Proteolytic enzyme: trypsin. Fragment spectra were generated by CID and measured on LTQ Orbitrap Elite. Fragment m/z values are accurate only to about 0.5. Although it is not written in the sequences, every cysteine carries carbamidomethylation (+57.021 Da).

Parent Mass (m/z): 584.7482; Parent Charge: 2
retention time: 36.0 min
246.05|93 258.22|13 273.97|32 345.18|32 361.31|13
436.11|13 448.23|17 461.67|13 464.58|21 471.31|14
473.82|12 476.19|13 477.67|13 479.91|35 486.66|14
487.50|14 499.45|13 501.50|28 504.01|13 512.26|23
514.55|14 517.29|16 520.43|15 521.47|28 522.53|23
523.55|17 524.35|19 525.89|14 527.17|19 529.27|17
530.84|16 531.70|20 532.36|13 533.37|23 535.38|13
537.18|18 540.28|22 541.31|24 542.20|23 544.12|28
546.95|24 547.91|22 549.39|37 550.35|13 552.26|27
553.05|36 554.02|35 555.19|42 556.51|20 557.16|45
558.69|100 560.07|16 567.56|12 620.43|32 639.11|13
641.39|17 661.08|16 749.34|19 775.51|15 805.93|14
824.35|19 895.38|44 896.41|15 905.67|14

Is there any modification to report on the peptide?
Yes: oxidation on M5.

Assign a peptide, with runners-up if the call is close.
CIAGM[+15.9949]CVDAR
Confidence in the match: 95%
Other contenders: -

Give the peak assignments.
246.05: y2+ or a2+
273.97: b2+
345.18: b3+
361.31: y3+
549.39: b5+
550.35: b5+ isotope
620.43: y5+
824.35: y7+
895.38: y8+
896.41: y8+ isotope

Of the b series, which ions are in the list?
b2, b3 and b5.

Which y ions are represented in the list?
y3, y5, y7 and y8.